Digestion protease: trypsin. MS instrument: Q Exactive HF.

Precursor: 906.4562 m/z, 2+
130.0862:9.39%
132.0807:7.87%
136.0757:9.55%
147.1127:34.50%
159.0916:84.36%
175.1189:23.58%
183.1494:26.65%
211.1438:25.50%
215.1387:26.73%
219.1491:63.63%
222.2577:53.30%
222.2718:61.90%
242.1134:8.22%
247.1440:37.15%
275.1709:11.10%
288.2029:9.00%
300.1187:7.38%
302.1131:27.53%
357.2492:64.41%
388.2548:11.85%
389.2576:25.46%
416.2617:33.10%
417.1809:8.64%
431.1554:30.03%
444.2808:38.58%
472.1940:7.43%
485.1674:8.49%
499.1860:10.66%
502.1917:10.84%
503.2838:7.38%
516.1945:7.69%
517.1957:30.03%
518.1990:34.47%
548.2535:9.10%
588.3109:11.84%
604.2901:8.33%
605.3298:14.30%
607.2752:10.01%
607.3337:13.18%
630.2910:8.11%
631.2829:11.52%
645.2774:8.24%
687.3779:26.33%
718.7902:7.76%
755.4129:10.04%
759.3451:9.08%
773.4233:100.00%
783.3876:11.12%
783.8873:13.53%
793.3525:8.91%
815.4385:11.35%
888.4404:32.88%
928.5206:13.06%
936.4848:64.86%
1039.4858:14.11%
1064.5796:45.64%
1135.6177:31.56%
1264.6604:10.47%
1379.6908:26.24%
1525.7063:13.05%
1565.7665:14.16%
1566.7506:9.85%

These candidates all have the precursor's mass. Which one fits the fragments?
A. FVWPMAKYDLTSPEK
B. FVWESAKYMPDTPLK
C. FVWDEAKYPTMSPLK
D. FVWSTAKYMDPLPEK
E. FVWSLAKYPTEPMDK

Option C.

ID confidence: secure
Peak annotations: y7 773.42, immonium W 159.09, y8 936.48, y3 357.25, a2 219.15, y9 1064.58, y4 444.28, b2 247.14, y1 147.11, y10 1135.62, int(WDE) 431.16, int(WD) 302.11, int(PL-CO) 183.15, y12 1379.69, int(PL) 211.14, y13 1565.77, b8 1039.49, y13++ isotope 783.89, y13++ 783.39, int(WDEA) 502.19, y11 1264.66, y7-H2O 755.41, immonium Y 136.08, y1-NH3 130.09, b4 548.25, int(PTMS) 417.18